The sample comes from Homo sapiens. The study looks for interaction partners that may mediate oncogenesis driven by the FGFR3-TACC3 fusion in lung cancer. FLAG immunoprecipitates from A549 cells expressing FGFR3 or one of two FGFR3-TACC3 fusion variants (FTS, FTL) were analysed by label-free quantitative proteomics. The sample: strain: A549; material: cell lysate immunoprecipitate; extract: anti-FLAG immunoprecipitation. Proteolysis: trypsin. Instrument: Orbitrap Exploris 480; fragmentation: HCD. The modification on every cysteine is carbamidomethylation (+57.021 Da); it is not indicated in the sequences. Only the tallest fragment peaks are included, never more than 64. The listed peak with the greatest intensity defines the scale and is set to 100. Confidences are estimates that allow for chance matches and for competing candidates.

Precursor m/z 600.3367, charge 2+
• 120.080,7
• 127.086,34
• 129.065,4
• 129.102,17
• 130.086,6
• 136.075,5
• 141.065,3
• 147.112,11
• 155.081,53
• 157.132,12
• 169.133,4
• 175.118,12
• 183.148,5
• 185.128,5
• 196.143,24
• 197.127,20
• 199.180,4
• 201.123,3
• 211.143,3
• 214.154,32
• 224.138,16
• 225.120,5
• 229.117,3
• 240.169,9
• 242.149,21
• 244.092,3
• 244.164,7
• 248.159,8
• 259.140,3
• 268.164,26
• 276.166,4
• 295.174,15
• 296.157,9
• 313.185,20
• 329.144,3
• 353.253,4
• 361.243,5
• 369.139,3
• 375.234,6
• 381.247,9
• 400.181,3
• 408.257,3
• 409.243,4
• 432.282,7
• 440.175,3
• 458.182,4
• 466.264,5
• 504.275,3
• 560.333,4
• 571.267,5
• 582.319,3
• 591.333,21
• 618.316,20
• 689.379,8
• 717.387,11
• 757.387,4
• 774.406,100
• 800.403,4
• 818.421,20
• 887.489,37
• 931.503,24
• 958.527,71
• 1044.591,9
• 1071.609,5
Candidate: QLAIGVNEVTR
Certainty: 99%
Mods: none
Elemental formula: C51H90N16O17
Theoretical neutral mass: 1198.6670 Da
Precursor error: -6.8 ppm
Matched intensity: 56%
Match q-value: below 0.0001
Source protein: Ribonuclease P protein subunit p38 (RPP38, P78345)
Precursor neutral mass: 1198.659 Da
Fragment matches: 157.13 int LA-CO; 175.12 y1; 185.13 int LA; 201.12 int VT; 214.15 a2; 224.14 b2-H2O; 225.12 b2-NH3; 229.12 int EV; 242.15 b2; 244.09 int NE; 259.14 y2-NH3; 276.17 y2; 295.17 b3-H2O; 296.16 b3-NH3; 313.19 b3; 375.23 y3; 400.18 int GVNE; 408.26 b4-H2O; 409.24 b4-NH3; 466.26 b5-NH3; 504.28 y4; 591.33 parent-H2O^2; 618.32 y5; 717.39 y6; 757.39 y7-NH3; 774.41 y7; 887.49 y8; 958.53 y9; 1071.61 y10